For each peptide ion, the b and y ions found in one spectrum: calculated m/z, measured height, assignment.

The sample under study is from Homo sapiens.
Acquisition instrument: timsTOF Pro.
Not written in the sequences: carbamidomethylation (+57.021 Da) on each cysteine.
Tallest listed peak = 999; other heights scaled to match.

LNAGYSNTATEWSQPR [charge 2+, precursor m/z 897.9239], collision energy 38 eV
> (272.1717; 909) "y2"
> (400.2303; 999) "y3"
> (606.2882; 435) "b6"
> (673.3416; 717) "y5"
> (720.3311; 819) "b7"
> (802.3842; 666) "y6"
> (903.4319; 692) "y7"
> (1523.6761; 704) "b14"

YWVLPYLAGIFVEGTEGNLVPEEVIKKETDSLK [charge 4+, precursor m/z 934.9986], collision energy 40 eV
> (347.2289; 395) "y3"
> (350.1499; 830) "b2"
> (449.2183; 741) "b3"
> (562.3024; 266) "b4"
> (563.3035; 411) "y5"
> (758.4169; 693) "y13^2+"
> (807.9510; 548) "y14^2+"
> (822.4185; 387) "b6"
> (948.5360; 467) "y8"
> (1006.5397; 870) "b8"
> (1061.6201; 298) "y9"
> (1063.5612; 999) "b9"
> (1093.5812; 507) "y20^2+"
> (1176.6451; 709) "b10"

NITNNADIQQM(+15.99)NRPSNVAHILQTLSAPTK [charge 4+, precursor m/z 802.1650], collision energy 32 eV
> (228.1343; 452) "b2"
> (248.1605; 481) "y2"
> (329.1819; 594) "b3"
> (345.2133; 698) "y3"
> (416.2504; 584) "y4"
> (503.2824; 434) "y5"
> (557.2678; 537) "b5"
> (604.8535; 829) "y11^2+"
> (616.3665; 358) "y6"
> (628.3049; 971) "b6"
> (640.3721; 575) "y12^2+"
> (717.4141; 744) "y7"
> (743.3318; 650) "b7"
> (838.9702; 999) "y16^2+"
> (845.4727; 952) "y8"
> (856.4159; 509) "b8"
> (917.0207; 519) "y17^2+"
> (958.5568; 848) "y9"
> (974.0422; 490) "y18^2+"
> (1071.6409; 500) "y10"

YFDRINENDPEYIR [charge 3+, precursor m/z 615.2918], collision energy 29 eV
> (288.2030; 606) "y2"
> (339.1845; 771) "y5^2+"
> (405.2007; 642) "b6^2+"
> (451.2664; 535) "y3"
> (580.3090; 221) "y4"
> (582.2671; 471) "b4"
> (584.2569; 999) "b9^2+"
> (677.3617; 450) "y5"
> (767.3682; 549) "y12^2+"
> (809.3940; 385) "b6"
> (840.9025; 871) "y13^2+"
> (938.4366; 143) "b7"
> (1052.4796; 250) "b8"

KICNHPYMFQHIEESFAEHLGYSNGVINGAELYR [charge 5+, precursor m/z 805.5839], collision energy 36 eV
> (451.2664; 562) "y3"
> (522.7413; 529) "b8^2+"
> (580.3090; 827) "y4"
> (651.3461; 999) "y5"
> (653.3188; 298) "b5"
> (708.3675; 774) "y6"
> (728.8343; 959) "b11^2+"
> (822.4105; 873) "y7"
> (849.8976; 370) "b13^2+"
> (935.4945; 496) "y8"
> (1031.4691; 748) "b16^2+"
> (1044.4753; 589) "b8"
> (1066.9877; 199) "b17^2+"
> (1091.5844; 311) "y10"
> (1131.5090; 165) "b18^2+"
> (1163.5586; 681) "y21^2+"
> (1205.6273; 60) "y11"

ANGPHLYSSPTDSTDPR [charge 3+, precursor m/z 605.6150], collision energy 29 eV
> (272.1717; 999) "y2"
> (444.7065; 935) "y8^2+"
> (477.2205; 393) "b5"
> (531.7385; 659) "y10^2+"
> (575.2784; 808) "y5"
> (664.2993; 542) "b13^2+"
> (690.3053; 946) "y6"
> (753.3679; 510) "b7"
> (1125.5323; 255) "b11"
> (1225.5331; 457) "y11"

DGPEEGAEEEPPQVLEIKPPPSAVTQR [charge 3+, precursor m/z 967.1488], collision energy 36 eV
> (399.1510; 702) "b4"
> (404.2252; 922) "y3"
> (476.7642; 999) "y9^2+"
> (528.1936; 285) "b5"
> (585.2151; 560) "b6"
> (656.2522; 999) "b7"
> (661.8750; 768) "y12^2+"
> (718.4170; 977) "y13^2+"
> (785.2948; 472) "b8"
> (880.5069; 680) "y16^2+"
> (914.3374; 746) "b9"
> (929.0333; 395) "y17^2+"
> (952.5211; 790) "y9"
> (993.5546; 472) "y18^2+"
> (1043.3800; 692) "b10"
> (1058.0758; 988) "y19^2+"
> (1080.6160; 680) "y10"
> (1122.5972; 670) "y20^2+"
> (1158.1157; 944) "y21^2+"
> (1186.6265; 637) "y22^2+"
> (1193.7001; 560) "y11"
> (1237.4855; 461) "b12"
> (1251.1477; 758) "y23^2+"

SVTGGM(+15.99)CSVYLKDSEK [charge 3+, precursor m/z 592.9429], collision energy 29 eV
> (276.1554; 196) "y2"
> (363.1874; 190) "y3"
> (478.2144; 185) "y4"
> (491.2662; 223) "y8^2+"
> (606.3093; 31) "y5"
> (614.7975; 201) "y10^2+"
> (688.3152; 329) "y11^2+"
> (709.2644; 44) "b7"
> (716.8260; 240) "y12^2+"
> (719.3934; 57) "y6"
> (745.3367; 40) "y13^2+"
> (751.3367; 20) "b14^2+"
> (795.8605; 999) "y14^2+"
> (882.4567; 148) "y7"
> (981.5251; 249) "y8"
> (1068.5571; 55) "y9"

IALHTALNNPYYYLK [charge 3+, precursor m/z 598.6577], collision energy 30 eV
> (260.1969; 585) "y2"
> (423.2602; 609) "y3"
> (423.7234; 819) "y6^2+"
> (435.2714; 640) "b4"
> (474.7667; 531) "b9^2+"
> (480.7449; 968) "y7^2+"
> (536.3191; 226) "b5"
> (586.3235; 429) "y4"
> (607.3562; 617) "b6"
> (720.4403; 702) "b7"
> (749.3868; 663) "y5"
> (805.4223; 671) "y13^2+"
> (834.4832; 827) "b8"
> (840.9409; 812) "y14^2+"
> (846.4396; 999) "y6"
> (948.5261; 453) "b9"
> (960.4825; 78) "y7"
> (1074.5255; 70) "y8"
> (1208.6422; 429) "b11"
> (1359.6943; 70) "y11"

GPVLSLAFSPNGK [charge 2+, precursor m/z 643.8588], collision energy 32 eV
> (254.1499; 220) "b3"
> (318.1772; 540) "y3"
> (415.2299; 316) "y4"
> (454.2660; 469) "b5"
> (502.2620; 181) "y5"
> (567.3501; 121) "b6"
> (638.3872; 153) "b7"
> (649.3304; 999) "y6"
> (720.3675; 487) "y7"
> (833.4516; 153) "y8"
> (872.4876; 277) "b9"
> (920.4836; 160) "y9"
> (1033.5676; 388) "y10"
> (1132.6361; 199) "y11"

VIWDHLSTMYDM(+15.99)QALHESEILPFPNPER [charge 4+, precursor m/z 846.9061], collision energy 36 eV
> (304.1616; 254) "y2"
> (306.6586; 412) "y5^2+"
> (382.7081; 516) "b6^2+"
> (399.2391; 183) "b3"
> (401.2143; 283) "y3"
> (428.7192; 455) "y7^2+"
> (485.2613; 354) "y8^2+"
> (514.2660; 172) "b4"
> (515.2573; 129) "y4"
> (612.3100; 999) "y5"
> (651.3250; 222) "b5"
> (759.3784; 236) "y6"
> (764.4090; 229) "b6"
> (782.8914; 412) "y13^2+"
> (839.4334; 301) "y14^2+"
> (856.4312; 687) "y7"
> (952.4887; 358) "b8"
> (969.5153; 136) "y8"
> (979.4504; 193) "b16^2+"
> (1070.0125; 279) "y18^2+"
> (1087.4877; 208) "b18^2+"
> (1152.0090; 72) "b19^2+"
> (1208.5510; 347) "b20^2+"
> (1265.0930; 297) "b21^2+"
> (1267.5881; 362) "y21^2+"
> (1298.6740; 265) "y11"

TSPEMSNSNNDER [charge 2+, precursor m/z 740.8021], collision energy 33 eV
> (304.1616; 682) "y2"
> (415.1823; 943) "b4"
> (419.1885; 801) "y3"
> (533.2314; 491) "y4"
> (546.2228; 341) "b5"
> (633.2549; 714) "b6"
> (647.2744; 721) "y5"
> (734.3064; 452) "y6"
> (834.3298; 412) "b8"
> (848.3493; 278) "y7"
> (935.3813; 999) "y8"
> (948.3727; 198) "b9"
> (1066.4218; 190) "y9"
> (1195.4644; 389) "y10"
> (1292.5172; 365) "y11"